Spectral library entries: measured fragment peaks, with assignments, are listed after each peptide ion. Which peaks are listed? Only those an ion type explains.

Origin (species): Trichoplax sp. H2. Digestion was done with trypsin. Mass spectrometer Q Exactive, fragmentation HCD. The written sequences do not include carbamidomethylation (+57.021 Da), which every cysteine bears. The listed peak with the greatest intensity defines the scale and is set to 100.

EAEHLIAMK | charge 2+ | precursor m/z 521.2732
84.045 : 21 "imm(E-18)" / 84.081 : 74 "imm(K-17)" / 86.097 : 43 "imm(L/I)" / 102.055 : 13 "a1" / 104.053 : 14 "imm(M)"
110.071 : 22 "imm(H)" / 129.102 : 100 "y1-18" / 130.086 : 49 "y1-17" / 147.112 : 79 "y1" / 173.092 : 12 "a2"
201.087 : 10 "b2" / 278.153 : 17 "y2" / 356.712 : 15 "y6^2+" / 449.176 : 13 "b4-18" / 462.274 : 6 "y4"
512.269 : 23 "p-18^2+" / 562.256 : 10 "b5-18" / 575.357 : 11 "y5" / 675.344 : 10 "b6-18" / 712.416 : 11 "y6"
746.377 : 6 "b7-18"
Reliability: 0.99

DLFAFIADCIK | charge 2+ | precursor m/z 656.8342
120.081 : 100 "imm(F)" / 129.102 : 20 "y1-18" / 201.123 : 76 "a2" / 229.118 : 64 "b2" / 376.188 : 46 "b3"
447.224 : 15 "b4" / 535.253 : 20 "y4" / 606.290 : 18 "y5" / 866.443 : 22 "y7" / 937.474 : 26 "y8"
Reliability: 0.99

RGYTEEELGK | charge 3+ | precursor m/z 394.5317
74.061 : 29 "y1^2+" / 84.045 : 41 "imm(E-18)" / 84.081 : 62 "imm(K-17)" / 86.097 : 100 "imm(L/I)" / 101.107 : 4 "imm(K)"
102.055 : 47 "imm(E)" / 129.102 : 72 "y1-18" / 130.087 : 24 "y1-17" / 136.076 : 30 "imm(Y)" / 147.113 : 35 "y1"
186.123 : 18 "y2-18" / 204.134 : 27 "y2" / 214.129 : 11 "b2" / 317.219 : 10 "y3" / 349.198 : 11 "a3"
377.192 : 15 "b3" / 460.229 : 11 "b4-18" / 478.238 : 10 "b4"
Reliability: 0.99